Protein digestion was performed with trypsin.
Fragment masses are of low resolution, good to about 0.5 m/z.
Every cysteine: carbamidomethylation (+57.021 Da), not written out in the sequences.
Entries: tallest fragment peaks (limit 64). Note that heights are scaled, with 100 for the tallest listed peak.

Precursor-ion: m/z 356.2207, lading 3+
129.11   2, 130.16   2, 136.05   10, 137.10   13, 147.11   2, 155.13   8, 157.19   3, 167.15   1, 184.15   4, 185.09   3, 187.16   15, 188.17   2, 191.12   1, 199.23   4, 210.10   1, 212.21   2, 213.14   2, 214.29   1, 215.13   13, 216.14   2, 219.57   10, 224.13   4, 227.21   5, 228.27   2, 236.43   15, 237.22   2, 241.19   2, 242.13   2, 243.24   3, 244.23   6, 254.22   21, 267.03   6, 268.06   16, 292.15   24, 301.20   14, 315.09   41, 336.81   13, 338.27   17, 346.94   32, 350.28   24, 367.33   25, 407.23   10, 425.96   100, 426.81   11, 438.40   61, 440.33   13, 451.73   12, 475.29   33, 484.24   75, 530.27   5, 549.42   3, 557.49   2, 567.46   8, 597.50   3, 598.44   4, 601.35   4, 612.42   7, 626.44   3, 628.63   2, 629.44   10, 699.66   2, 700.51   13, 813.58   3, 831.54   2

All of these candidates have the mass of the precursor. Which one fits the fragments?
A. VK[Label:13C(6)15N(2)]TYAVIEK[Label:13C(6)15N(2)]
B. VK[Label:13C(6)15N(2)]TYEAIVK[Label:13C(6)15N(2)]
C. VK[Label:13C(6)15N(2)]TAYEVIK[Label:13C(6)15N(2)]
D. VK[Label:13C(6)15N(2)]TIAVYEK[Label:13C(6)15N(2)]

B (VK[Label:13C(6)15N(2)]TYEAIVK[Label:13C(6)15N(2)]). Matched b and y ions stand at 7 for A, 17 for B, 10 for C and 6 for D.

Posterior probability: 99%
Annotated peaks:
484.24	y8++
438.40	y4+
315.09	b5++
367.33	y3+
254.22	y2+
700.51	b6+
137.10	y1-H2O+
219.57	y4++
407.23	b7++ or y7-H2O++
629.44	b5+
136.05	imm. Y
155.13	y1+
567.46	y5+
612.42	b5-NH3+
813.58	b7+
549.42	y5-H2O+
831.54	y7+